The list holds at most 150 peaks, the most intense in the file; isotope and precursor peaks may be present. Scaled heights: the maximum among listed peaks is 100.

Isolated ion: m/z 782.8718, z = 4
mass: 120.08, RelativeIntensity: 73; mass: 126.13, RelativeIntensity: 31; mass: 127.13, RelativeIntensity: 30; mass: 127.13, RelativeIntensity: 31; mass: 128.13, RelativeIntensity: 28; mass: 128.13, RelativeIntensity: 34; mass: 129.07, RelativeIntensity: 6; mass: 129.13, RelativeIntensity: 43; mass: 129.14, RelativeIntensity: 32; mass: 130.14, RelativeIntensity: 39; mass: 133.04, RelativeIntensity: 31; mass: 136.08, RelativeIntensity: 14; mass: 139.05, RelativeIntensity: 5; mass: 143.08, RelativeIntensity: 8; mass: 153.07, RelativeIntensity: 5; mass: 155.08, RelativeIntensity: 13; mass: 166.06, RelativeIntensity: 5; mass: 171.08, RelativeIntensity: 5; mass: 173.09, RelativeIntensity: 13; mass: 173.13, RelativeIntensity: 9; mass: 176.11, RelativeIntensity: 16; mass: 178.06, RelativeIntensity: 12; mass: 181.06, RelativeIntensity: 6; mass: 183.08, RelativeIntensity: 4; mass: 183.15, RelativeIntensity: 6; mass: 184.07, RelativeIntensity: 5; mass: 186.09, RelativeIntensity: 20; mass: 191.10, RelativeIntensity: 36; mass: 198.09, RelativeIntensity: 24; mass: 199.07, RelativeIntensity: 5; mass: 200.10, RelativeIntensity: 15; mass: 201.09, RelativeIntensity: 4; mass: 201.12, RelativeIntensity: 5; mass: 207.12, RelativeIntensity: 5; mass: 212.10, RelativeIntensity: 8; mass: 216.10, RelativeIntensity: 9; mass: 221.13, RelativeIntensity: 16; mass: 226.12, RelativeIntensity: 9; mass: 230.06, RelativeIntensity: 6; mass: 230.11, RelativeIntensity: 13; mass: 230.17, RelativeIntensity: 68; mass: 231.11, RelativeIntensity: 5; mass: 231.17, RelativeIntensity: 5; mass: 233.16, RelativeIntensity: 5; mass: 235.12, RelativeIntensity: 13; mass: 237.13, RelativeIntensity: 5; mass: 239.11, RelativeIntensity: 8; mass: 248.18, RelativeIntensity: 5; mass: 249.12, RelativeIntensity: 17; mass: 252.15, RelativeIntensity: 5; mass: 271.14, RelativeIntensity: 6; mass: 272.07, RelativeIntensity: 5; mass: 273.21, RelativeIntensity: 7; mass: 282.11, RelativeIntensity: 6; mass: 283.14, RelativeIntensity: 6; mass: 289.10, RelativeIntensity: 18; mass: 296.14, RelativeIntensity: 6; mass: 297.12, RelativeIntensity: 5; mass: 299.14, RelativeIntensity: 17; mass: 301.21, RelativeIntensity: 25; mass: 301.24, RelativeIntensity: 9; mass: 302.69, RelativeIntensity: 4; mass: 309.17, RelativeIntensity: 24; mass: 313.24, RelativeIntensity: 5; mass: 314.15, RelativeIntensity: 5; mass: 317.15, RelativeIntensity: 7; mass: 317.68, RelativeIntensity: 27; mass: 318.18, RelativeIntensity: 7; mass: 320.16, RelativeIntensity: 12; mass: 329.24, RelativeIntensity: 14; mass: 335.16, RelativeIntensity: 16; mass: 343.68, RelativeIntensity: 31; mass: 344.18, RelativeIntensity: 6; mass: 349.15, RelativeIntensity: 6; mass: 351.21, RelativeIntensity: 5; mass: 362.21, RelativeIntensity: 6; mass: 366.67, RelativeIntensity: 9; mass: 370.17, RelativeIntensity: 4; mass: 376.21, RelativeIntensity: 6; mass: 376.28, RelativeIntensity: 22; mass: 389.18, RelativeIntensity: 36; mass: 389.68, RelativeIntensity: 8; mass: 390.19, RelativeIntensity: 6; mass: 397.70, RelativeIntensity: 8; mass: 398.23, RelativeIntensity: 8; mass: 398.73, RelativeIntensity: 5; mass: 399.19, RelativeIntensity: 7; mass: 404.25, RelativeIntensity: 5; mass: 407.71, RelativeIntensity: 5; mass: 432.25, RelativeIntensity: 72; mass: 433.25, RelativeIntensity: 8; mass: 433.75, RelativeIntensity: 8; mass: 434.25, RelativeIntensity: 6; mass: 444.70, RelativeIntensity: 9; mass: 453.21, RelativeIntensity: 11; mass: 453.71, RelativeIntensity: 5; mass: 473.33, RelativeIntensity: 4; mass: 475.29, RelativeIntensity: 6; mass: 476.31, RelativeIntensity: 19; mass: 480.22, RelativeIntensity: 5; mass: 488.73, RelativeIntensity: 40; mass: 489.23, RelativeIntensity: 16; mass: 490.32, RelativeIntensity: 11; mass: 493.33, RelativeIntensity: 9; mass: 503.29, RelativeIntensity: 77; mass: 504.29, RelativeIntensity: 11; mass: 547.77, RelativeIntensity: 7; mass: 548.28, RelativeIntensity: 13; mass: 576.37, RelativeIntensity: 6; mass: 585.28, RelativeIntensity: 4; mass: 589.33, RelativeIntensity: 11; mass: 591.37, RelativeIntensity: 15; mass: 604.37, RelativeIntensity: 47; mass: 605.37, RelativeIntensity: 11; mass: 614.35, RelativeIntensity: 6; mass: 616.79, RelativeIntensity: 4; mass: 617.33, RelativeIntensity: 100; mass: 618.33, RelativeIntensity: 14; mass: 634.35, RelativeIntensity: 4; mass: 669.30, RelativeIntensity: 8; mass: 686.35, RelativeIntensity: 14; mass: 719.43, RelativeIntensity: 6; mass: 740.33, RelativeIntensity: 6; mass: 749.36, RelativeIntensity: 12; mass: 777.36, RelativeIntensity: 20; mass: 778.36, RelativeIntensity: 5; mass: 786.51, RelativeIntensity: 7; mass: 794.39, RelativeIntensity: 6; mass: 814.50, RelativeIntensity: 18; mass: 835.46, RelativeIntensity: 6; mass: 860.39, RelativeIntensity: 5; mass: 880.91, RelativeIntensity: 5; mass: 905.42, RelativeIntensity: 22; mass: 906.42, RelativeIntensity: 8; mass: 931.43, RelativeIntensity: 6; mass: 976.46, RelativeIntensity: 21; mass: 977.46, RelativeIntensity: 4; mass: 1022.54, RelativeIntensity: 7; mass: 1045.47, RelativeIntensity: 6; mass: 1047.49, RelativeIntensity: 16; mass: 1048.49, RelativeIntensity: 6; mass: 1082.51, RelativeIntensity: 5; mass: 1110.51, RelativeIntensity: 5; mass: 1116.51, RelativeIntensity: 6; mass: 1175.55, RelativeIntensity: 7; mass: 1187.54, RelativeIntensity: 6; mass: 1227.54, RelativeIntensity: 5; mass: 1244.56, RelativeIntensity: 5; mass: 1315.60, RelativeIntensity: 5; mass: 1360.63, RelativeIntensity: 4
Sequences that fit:
#1 (+229.16)-AMANC(+57.02)QAAQGQYVHTGSSGAAATQSLFTA (90%)
Modifications: a TMT 6/10/11-plex tag on the N-terminus and carbamidomethylation on C5
Chemical formula: C128[13C]4H207N38[15N]O45S2
Calculated mass: 3127.4654 Da
Precursor error: -2.3 ppm
Matched intensity: 53%
From protein: Fructose-bisphosphate aldolase B (Aldob, Q91Y97)
Position in protein: 332-360
Peak annotations: 120.08 [immonium F]; 126.13 [tag reporter]; 127.13 [tag reporter]; 127.13 [tag reporter]; 128.13 [tag reporter]; 128.13 [tag reporter]; 129.13 [tag reporter]; 129.14 [tag reporter]; 130.14 [tag reporter]; 133.04 [immonium C(cam)]; 136.08 [immonium Y]; 173.09 [y2-H2O]; 191.10 [y2]; 198.09 [internal SGA-H2O]; 200.10 [internal GAA]; 216.10 [internal SGA]; 230.17 [tag ion]; 231.17 [tag ion+i]; 271.14 [internal QAA]; 273.21 [a1]; 296.14 [internal HTG]; 299.14 [internal TQS-H2O]; 301.21 [b1]; 314.15 [internal QGQ]; 317.15 [internal TQS]; 320.16 [y3-H2O]; 349.15 [internal GQY]; 362.21 [internal LFT]; 404.25 [a2]; 432.25 [b2]; 433.25 [b2+i]; 475.29 [a3]; 503.29 [b3]; 504.29 [b3+i]; 589.33 [a4]; 617.33 [b4]; 618.33 [b4+i]; 749.36 [a5]; 777.36 [b5]; 778.36 [b5+i]; 794.39 [y17-H2O^2]; 905.42 [b6]; 906.42 [b6+i]; 976.46 [b7]; 977.46 [b7+i]; 1047.49 [b8]; 1048.49 [b8+i]; 1110.51 [b20^2]; 1175.55 [b9]; 1360.63 [b11]

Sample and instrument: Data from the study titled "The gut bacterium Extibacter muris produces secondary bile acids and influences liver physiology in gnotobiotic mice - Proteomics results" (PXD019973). Species sampled: Mus musculus. Sample details: material: liver. Peptides were generated by digestion with trypsin. Acquired on Q Exactive HF.